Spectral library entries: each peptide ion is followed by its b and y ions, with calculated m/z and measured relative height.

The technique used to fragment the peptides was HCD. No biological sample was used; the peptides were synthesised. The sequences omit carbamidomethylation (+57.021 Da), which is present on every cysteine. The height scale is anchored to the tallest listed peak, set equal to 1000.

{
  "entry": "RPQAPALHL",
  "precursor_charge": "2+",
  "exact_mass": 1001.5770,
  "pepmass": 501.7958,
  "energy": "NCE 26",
  "peaks": [[132.1019,73,"y1"],[269.1608,342,"y2"],[275.6584,8,"b5²⁺"],[382.2449,19,"y3"],[436.2485,682,"b8²⁺"],[453.2568,24,"b4"],[550.3348,24,"y5"],[621.3467,93,"b6"],[734.4308,1000,"b7"],[846.4832,22,"y8"],[871.4897,21,"b8"]]
}

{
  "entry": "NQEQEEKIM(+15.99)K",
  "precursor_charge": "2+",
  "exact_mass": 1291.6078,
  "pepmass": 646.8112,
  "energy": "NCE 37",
  "peaks": [[147.1128,505,"y1"],[243.1088,1000,"b2"],[294.1482,714,"y2"],[372.1514,399,"b3"],[407.2323,364,"y3"],[535.3272,314,"y4"],[664.3698,259,"y5"],[793.4124,336,"y6"],[886.3901,66,"b7"],[921.4710,143,"y7"],[1050.5135,236,"y8"]]
}

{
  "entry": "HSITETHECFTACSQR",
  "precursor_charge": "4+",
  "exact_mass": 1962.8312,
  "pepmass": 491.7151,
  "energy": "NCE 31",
  "peaks": [[175.1190,124,"y1"],[195.6084,16,"y3²⁺"],[225.0982,126,"b2"],[275.6237,147,"y4²⁺"],[303.1775,85,"y2"],[311.1423,15,"y5²⁺"],[338.1823,46,"b3"],[390.2096,599,"y3"],[403.6932,69,"b7²⁺"],[439.2299,13,"b4"],[448.5277,114,"b11³⁺"],[468.2145,220,"b8²⁺"],[548.2299,903,"b9²⁺"],[550.2402,1000,"y4"],[568.2725,43,"b5"],[621.2773,445,"y5"],[621.7640,203,"b10²⁺"],[672.2879,81,"b11²⁺"],[698.7903,88,"y11²⁺"],[707.8065,38,"b12²⁺"],[722.3250,33,"y6"],[806.3792,19,"b7"],[935.4218,34,"b8"]]
}

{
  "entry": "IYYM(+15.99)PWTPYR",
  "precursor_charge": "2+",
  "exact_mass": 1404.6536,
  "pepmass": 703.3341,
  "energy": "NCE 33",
  "peaks": [[175.1190,43,"y1"],[277.1547,307,"b2"],[338.1823,4,"y2"],[410.2110,58,"y6²⁺"],[435.2350,128,"y3"],[440.2180,153,"b3"],[483.7287,36,"y7²⁺"],[536.2827,86,"y4"],[565.2604,3,"y8²⁺"],[587.2534,28,"b4"],[684.3062,2,"b5"],[722.3621,54,"y5"],[819.4148,1000,"y6"],[870.3855,1,"b6"],[966.4502,96,"y7"],[1129.5135,111,"y8"],[1292.5769,21,"y9"]]
}

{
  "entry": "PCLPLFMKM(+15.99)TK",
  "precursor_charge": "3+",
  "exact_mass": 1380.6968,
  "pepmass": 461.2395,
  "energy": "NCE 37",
  "peaks": [[147.1128,110,"y1"],[248.1605,111,"y2"],[258.0907,753,"b2"],[327.6693,26,"y5²⁺"],[371.1747,1000,"b3"],[395.1959,307,"y3"],[401.2035,56,"y6²⁺"],[457.7455,39,"y7²⁺"],[468.2275,354,"b4"],[506.2719,167,"y8²⁺"],[523.2908,236,"y4"],[562.8140,11,"y9²⁺"],[581.3116,182,"b5"],[654.3314,213,"y5"],[728.3800,39,"b6"],[801.3997,208,"y6"],[859.4205,7,"b7"],[914.4838,53,"y7"],[1011.5366,83,"y8"]]
}

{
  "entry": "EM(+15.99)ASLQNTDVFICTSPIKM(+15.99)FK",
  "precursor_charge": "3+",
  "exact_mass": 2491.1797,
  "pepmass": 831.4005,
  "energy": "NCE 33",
  "peaks": [[147.1128,369,"y1"],[277.0853,1000,"b2"],[294.1812,352,"y2"],[348.1224,493,"b3"],[390.2278,121,"y6²⁺"],[435.1544,189,"b4"],[441.2166,321,"y3"],[564.2830,117,"y9²⁺"],[569.3116,553,"y4"],[620.8251,182,"y10²⁺"],[694.3593,267,"y11²⁺"],[743.8935,149,"y12²⁺"],[779.4484,895,"y6"],[801.4069,178,"y13²⁺"],[866.4804,413,"y7"],[908.9523,230,"y15²⁺"],[967.5281,588,"y8"],[1006.4146,243,"b9"],[1105.4830,198,"b10"],[1127.5587,1000,"y9"],[1240.6428,432,"y10"],[1387.7112,606,"y11"]]
}

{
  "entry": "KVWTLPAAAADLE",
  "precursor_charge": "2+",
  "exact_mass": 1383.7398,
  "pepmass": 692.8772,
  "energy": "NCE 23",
  "peaks": [[148.0604,230,"y1"],[228.1707,42,"b2"],[261.1445,476,"y2"],[363.2209,4,"b6²⁺"],[376.1714,106,"y3"],[398.7394,8,"b7²⁺"],[414.2500,90,"b3"],[434.2580,142,"b8²⁺"],[447.2086,93,"y4"],[469.7766,351,"b9²⁺"],[505.2951,190,"b10²⁺"],[515.2977,97,"b4"],[518.2457,107,"y5"],[562.8086,454,"b11²⁺"],[589.2828,61,"y6"],[619.3506,141,"b12²⁺"],[628.3817,1000,"b5"],[660.3199,19,"y7"],[725.4344,28,"b6"],[757.3727,721,"y8"],[796.4716,158,"b7"],[867.5087,348,"b8"],[870.4567,61,"y9"],[938.5458,268,"b9"],[971.5044,16,"y10"],[1009.5829,220,"b10"],[1124.6099,993,"b11"],[1157.5837,26,"y11"],[1237.6940,103,"b12"]]
}